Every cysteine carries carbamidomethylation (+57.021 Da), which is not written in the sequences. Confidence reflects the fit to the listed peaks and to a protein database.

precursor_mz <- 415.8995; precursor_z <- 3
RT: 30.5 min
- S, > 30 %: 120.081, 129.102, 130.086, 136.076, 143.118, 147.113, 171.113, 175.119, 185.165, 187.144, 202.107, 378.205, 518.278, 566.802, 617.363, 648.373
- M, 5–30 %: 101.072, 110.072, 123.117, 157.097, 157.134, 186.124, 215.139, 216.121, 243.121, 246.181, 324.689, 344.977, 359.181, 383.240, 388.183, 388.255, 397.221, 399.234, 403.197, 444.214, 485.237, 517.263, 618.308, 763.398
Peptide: IPSGKDPYAAVK [0.99]
PTMs: none
Calculated monoisotopic mass: 1244.6765 Da
Source protein: DUF1995 domain-containing protein (Esi_0088_0071, D7G8C6)
Residues: 74-85
Observed mass: 1244.677 Da
Fragment ions: y1 147.113, y2 246.181, y4 388.255, y6 648.373, y6 2+ 324.689, y7 763.398, y10 2+ 518.278, y11 2+ 566.802, y11 3+ 378.205, y1-H2O 129.102, y1-NH3 130.086, int. SGKD 388.183, int. PYAA 403.197, int. PSGKD 485.237, imm(Y) 136.076

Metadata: The sample under study is from Ectocarpus siliculosus. Conditions of this sample: strain: Ec32; material: histones from isolated nuclei; extract: acid-extracted histones, SDS-PAGE gel band, protease digest. For digestion, trypsin was used. MS instrument: Q Exactive HF-X | fragmentation: HCD.